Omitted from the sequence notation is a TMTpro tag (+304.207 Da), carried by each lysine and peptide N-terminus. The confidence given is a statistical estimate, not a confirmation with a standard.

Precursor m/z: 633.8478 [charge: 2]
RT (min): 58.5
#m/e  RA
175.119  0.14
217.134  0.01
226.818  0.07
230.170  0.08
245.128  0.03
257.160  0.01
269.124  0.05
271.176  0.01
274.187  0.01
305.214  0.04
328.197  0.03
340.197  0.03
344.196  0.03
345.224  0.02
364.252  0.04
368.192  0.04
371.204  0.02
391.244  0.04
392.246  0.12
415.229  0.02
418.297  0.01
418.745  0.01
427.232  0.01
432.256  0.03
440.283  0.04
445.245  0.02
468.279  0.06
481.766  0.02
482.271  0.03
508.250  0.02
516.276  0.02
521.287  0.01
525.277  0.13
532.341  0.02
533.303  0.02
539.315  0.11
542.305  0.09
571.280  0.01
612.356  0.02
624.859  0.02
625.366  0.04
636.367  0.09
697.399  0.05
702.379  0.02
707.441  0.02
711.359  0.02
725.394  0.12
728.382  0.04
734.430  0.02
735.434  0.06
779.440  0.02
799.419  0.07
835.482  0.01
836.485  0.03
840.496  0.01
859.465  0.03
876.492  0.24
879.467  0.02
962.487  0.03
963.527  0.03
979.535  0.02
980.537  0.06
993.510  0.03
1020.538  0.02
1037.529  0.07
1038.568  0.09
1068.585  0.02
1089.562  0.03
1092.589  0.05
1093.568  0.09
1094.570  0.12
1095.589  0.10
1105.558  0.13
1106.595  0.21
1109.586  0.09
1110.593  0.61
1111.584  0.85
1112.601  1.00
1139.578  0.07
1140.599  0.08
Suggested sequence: YAWPGNVR - very strong
Chemical formula: C53[13C]7H88N14[15N]2O14; Calculated mass: 1265.6841 Da; Bonds covered: 6 of 7
Ions assigned: 175.119 y1, 257.160 y2-17, 274.187 y2, 305.214 tag ion, 371.204 y3-17, 440.283 a1, 468.279 b1, 525.277 y5-17, 539.315 b2, 542.305 y5, 697.399 a3, 711.359 y6-17, 725.394 b3, 728.382 y6, 799.419 y7, 879.467 b5, 993.510 b6, 1092.589 b7
Likely also present: SPFVTSGIR/2 at m/z 634.37, with 345.224 y3, 432.256 y4, 533.303 y5, 636.367 b3, 735.434 b4, 779.440 y7, 836.485 b5, 876.492 y8, 980.537 b7

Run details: Cleavage enzyme: trypsin. Mass spectrometer used: Orbitrap Fusion Lumos.